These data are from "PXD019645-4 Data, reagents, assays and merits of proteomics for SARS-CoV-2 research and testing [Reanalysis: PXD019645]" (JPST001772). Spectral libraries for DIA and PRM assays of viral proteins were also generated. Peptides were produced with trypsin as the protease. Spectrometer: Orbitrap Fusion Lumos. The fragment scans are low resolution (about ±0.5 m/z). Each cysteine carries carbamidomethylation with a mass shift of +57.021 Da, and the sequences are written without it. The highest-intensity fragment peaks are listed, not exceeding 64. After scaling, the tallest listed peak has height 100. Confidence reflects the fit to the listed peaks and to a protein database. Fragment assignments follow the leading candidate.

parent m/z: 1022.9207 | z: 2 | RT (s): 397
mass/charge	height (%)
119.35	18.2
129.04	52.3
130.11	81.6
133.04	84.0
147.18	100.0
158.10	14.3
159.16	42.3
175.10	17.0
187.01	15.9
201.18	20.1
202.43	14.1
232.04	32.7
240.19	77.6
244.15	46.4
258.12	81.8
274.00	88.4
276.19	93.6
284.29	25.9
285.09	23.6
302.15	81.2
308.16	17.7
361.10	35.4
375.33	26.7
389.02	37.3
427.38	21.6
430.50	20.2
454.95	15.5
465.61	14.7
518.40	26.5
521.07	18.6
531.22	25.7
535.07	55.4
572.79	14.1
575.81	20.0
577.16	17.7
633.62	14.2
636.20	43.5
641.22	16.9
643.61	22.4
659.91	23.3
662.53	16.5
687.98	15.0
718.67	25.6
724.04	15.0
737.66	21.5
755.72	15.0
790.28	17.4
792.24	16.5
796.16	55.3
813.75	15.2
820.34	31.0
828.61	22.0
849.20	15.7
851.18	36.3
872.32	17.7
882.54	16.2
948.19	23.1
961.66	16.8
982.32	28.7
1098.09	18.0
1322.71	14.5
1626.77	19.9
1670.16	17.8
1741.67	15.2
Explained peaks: y1 (147.18), y2 (276.19), a2 (274.00), b2 (302.15), y4 (535.07), y6 (796.16), y1-H2O (129.04), y5 (636.20), immonium W (159.16), b3 (389.02), a3 (361.10), y8 (982.32), y3 (375.33), b8 (948.19), y14++ (828.61), b10++ (575.81), y15++ (872.32), b7 (792.24), b13++ (755.72)
Call: DWSNSSDRDSVCTCVEK (prob. 99%)
Mods: only the fixed ones | Calculated monoisotopic mass: 2043.8262 Da | Explained intensity: 43% | Backbone bonds with an ion: 12 of 16 | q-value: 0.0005 | Precursor neutral mass: 2043.827 Da | Order not fixed by the main ion series: D1-W2, N4-D7